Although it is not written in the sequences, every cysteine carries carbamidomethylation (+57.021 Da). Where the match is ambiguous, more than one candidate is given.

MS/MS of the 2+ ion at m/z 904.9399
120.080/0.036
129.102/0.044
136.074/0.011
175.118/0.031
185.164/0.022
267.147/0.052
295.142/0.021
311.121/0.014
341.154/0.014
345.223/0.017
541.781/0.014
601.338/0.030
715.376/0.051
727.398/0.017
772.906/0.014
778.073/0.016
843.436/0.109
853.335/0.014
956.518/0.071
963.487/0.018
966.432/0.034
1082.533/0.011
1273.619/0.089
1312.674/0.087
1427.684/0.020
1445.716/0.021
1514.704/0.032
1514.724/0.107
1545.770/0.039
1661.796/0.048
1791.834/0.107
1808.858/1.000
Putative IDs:
1. FFSDCK(+68.03)IQNGAQGIR | 90%
Theoretical neutral mass: 1807.8676 Da
Backbone bonds with an ion: 10 of 14
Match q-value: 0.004
Annotation: 120.080 immonium F | 175.118 y1 | 267.147 a2 | 295.142 b2 | 345.223 y3 | 601.338 y6 | 715.376 y7 | 843.436 y8 | 956.518 y9 | 966.432 b7 | 1312.674 y11 | 1427.684 y12 | 1514.724 y13 | 1661.796 y14 | 1808.858 precursor

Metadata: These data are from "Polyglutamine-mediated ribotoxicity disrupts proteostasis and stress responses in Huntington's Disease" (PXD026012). Species listed for the study: Homo sapiens and Mus musculus. The peptides result from digestion with trypsin. Note that fragments of known charge are reported as if singly charged.